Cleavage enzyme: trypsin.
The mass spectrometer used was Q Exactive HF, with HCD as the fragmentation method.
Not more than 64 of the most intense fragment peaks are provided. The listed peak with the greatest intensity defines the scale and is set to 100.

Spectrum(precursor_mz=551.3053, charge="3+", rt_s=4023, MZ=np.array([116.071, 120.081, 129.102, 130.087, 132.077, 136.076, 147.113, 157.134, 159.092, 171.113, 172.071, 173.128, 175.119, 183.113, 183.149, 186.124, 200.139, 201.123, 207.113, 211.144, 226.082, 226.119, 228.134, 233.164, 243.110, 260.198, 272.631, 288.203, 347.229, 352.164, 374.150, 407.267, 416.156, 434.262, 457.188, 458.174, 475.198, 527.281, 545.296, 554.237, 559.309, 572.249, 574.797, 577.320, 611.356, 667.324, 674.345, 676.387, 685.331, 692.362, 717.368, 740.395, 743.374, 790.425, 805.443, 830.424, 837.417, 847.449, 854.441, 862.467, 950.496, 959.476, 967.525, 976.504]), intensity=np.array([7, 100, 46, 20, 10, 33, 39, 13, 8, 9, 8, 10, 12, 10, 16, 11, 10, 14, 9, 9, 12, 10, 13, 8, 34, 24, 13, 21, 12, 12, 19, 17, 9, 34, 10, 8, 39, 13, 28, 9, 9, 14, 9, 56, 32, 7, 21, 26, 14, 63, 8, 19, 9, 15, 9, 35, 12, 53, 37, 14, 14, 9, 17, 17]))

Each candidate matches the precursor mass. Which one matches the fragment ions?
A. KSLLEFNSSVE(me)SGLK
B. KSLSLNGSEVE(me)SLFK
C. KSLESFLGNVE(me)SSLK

It is C, KSLESFLGNVE(me)SSLK.

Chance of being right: 0.90
Matched peaks: 147.113 [y1 +K]; 260.198 [y2 +L]; 347.229 [y3 +S]; 434.262 [y4 +S]; 577.320 [y5 +E(me)]; 676.387 [y6 +V]; 790.425 [y7 +N]; 847.449 [y8 +G]; 545.296 [b5]; 692.362 [b6 +F]; 805.443 [b7 +L]; 862.467 [b8 +G]; 976.504 [b9 +N]; 129.102 [y1-H2O]; 130.087 [y1-NH3]; 559.309 [y5-H2O]; 830.424 [y8-NH3]; 527.281 [b5-H2O]; 674.345 [b6-H2O]; 959.476 [b9-NH3]; 171.113 [int(LG)]; 172.071 [int(GN)]; 173.128 [int(SL-CO)]; 183.113 [int(SL-H2O)]; 201.123 [int(SL)]; 120.081 [immonium F]